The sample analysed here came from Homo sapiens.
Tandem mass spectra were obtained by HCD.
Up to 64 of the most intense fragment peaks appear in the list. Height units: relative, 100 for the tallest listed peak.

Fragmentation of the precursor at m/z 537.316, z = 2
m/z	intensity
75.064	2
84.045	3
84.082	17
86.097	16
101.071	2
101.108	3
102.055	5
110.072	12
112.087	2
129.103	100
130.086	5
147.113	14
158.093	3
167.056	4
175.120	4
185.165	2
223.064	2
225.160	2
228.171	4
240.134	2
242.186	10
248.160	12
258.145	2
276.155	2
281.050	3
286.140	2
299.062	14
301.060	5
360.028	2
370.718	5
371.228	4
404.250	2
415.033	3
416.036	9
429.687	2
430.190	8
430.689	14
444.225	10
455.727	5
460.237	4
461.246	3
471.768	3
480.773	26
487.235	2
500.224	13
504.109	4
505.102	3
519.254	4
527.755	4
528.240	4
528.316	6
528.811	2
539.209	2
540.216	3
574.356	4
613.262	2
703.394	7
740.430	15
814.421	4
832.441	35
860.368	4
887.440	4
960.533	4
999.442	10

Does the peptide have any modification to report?
No.

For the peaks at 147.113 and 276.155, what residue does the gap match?
The interval measures 129.042 and matches glutamate (E), residue mass 129.043.

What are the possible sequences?
IKEEAVKEK [very high, 99%]

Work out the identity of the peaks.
{"imm(E-H2O)": 84.045, "imm(K-NH3)": 84.082, "imm(L/I)": 86.097, "imm(K)": 101.108, "imm(E)": 102.055, "y1-H2O": 129.103, "y1-NH3": 130.086, "y1": 147.113, "b2-NH3": 225.160, "b2": 242.186, "y2-H2O": 258.145, "y2": 276.155, "b3": 371.228, "y3": 404.250, "y8-H2O²⁺": 471.768, "y8²⁺": 480.773, "y5": 574.356, "y6": 703.394, "y7": 832.441, "y8": 960.533}

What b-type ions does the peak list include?
b2 and b3.

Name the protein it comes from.
Ribosomal L1 domain-containing protein 1 (RSL1D1, O76021), residues 434 to 442.

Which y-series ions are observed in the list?
y1, y2, y3, y5, y6, y7 and y8.